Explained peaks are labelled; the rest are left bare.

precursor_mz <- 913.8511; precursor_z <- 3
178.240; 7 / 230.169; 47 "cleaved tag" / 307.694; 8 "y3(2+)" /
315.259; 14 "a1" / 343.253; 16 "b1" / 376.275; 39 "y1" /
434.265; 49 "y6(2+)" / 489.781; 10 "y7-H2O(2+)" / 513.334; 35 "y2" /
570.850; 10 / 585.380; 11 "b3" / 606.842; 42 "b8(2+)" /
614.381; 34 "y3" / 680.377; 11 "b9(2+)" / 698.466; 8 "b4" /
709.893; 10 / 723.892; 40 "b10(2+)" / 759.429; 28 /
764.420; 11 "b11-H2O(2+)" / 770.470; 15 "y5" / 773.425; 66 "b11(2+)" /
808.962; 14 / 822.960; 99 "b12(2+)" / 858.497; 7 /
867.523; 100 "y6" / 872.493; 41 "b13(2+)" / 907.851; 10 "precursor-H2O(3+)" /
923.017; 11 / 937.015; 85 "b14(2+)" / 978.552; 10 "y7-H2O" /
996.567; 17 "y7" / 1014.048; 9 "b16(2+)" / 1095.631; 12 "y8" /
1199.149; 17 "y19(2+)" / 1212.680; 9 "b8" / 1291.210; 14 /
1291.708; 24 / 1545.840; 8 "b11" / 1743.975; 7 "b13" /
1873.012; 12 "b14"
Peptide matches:
* (+229.16)-ILELNREDFSVVVEPGVTHK(+229.16) (prob. 99%)
Molecular formula: C118[13C]8H205N29[15N]2O36 | Error: -2.1 ppm | Bond coverage: 15 of 19 | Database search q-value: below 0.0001 | Observed mass: 2738.531 Da

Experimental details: The sample analysed here came from Felis catus. Sample details: material: kidney cortex. Digestion: trypsin. Data acquired on Orbitrap Fusion Lumos.